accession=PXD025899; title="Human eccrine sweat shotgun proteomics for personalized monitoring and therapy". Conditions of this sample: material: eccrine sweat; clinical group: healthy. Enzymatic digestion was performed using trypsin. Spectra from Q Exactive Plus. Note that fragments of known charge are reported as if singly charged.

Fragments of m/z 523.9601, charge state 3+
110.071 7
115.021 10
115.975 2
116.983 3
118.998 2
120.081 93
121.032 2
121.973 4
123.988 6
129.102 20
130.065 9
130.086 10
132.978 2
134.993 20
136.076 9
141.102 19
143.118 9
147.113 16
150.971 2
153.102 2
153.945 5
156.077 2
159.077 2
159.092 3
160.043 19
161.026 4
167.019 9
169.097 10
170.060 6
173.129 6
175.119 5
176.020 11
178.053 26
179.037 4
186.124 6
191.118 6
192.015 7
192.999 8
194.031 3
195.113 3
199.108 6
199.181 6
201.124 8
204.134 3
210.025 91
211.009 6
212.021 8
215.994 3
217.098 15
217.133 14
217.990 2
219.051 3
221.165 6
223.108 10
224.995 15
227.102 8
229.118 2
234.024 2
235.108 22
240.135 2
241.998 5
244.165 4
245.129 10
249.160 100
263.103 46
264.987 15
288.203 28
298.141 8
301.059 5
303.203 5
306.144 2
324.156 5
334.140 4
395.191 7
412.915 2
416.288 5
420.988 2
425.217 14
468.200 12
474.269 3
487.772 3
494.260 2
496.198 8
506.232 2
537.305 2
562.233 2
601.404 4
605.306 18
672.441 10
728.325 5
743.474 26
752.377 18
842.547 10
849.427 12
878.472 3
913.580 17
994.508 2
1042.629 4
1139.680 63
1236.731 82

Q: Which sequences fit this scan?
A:
* FDAPPEAVAAK[+57.0215]LGVK, probability 90%

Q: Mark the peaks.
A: 120.08 is immonium F | 129.10 is y1-H2O | 130.09 is y1-NH3 | 147.11 is y1 | 235.11 is a2 | 263.10 is b2 | 298.14 is PEA internal | 303.20 is y3 | 306.14 is a3 | 324.16 is PPE internal | 334.14 is b3 | 395.19 is APPE internal | 412.92 is y12+++ | 416.29 is y4 | 494.26 is PPEAV internal | 601.40 is y5 | 672.44 is y6 | 728.33 is b7 | 743.47 is y7 | 842.55 is y8 | 913.58 is y9 | 1042.63 is y10 | 1139.68 is y11 | 1236.73 is y12